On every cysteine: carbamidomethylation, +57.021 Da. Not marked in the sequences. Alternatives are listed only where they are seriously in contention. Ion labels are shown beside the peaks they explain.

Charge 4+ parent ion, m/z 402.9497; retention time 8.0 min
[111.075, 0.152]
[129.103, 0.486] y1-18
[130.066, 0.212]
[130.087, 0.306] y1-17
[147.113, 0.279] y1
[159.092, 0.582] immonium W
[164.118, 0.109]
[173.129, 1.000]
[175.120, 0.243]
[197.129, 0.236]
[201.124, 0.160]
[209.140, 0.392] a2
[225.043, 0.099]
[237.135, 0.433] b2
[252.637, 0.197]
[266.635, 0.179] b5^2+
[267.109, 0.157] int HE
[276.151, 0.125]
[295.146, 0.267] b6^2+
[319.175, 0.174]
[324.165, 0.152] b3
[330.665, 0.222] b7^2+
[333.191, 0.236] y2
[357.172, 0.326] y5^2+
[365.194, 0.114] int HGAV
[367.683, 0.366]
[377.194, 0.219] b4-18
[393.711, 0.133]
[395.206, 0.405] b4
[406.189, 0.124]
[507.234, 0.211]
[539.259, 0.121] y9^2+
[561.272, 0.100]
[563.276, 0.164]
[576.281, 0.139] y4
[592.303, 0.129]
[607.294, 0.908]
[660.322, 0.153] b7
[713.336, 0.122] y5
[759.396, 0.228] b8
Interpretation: HVSAHGAVHHENWK
How sure: very strong
PTMs: none | Chemical formula: C71H101N25O19 | Calculated monoisotopic mass: 1607.7706 Da | Error: -0.5 ppm | Intensity explained: 53% | Bonds covered: 11 of 13 | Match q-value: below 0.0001 | Neutral mass: 1607.770 Da

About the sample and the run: Proteolytic enzyme: trypsin. Fragmentation type: HCD.